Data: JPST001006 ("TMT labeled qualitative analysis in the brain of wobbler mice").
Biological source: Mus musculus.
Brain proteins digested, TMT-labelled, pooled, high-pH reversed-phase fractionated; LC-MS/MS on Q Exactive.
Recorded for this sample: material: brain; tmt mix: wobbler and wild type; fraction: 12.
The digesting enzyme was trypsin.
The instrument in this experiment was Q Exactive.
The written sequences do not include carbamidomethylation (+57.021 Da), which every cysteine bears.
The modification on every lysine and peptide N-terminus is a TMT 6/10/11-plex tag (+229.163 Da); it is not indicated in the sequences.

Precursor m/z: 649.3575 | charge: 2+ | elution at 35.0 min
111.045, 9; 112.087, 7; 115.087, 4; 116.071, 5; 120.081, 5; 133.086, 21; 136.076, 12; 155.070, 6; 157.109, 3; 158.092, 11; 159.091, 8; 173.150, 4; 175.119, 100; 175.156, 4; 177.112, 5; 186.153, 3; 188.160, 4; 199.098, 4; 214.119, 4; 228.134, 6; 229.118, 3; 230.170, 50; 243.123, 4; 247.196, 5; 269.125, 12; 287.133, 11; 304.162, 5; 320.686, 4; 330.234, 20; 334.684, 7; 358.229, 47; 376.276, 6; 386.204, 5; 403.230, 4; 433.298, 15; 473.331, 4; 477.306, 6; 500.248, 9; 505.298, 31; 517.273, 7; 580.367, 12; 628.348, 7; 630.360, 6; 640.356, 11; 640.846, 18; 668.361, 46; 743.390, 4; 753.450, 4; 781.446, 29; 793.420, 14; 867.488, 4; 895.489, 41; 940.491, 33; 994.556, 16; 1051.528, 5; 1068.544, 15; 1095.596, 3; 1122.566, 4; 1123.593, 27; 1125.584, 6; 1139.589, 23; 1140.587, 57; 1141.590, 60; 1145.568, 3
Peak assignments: 175.119 [y1+ +R] | 304.162 [y2+ +E] | 403.230 [y3+ +V] | 517.273 [y4+ +N] | 630.360 [y5+ +I] | 793.420 [y6+ +Y] | 940.491 [y7+ +F] | 358.229 [b1+ +Q] | 505.298 [b2+ +F] | 668.361 [b3+ +Y] | 781.446 [b4+ +I] | 895.489 [b5+ +N] | 994.556 [b6+ +V] | 1123.593 [b7+ +E] | 157.109 [y1-H2O+] | 158.092 [y1-NH3+] | 287.133 [y2-NH3+] | 386.204 [y3-NH3+] | 500.248 [y4-NH3+] | 330.234 [a1+] | 477.306 [a2+] | 753.450 [a4+] | 867.488 [a5+] | 640.356 [precursor-H2O++] | 640.846 [precursor-NH3++] | 214.119 [NV internal] | 228.134 [IN internal] | 229.118 [VE internal] | 112.087 [imm. R-NH3] | 120.081 [imm. F] | 136.076 [imm. Y] | 230.170 [intact tag]
Call: QFYINVER [0.99]
PTMs: only the fixed ones
Elemental formula: C57[13C]4H93N14[15N]O16
Theoretical neutral mass: 1296.7029 Da
Precursor error: -1.9 ppm
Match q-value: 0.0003
Precursor neutral mass: 1296.700 Da
Order not fixed by the main ion series: none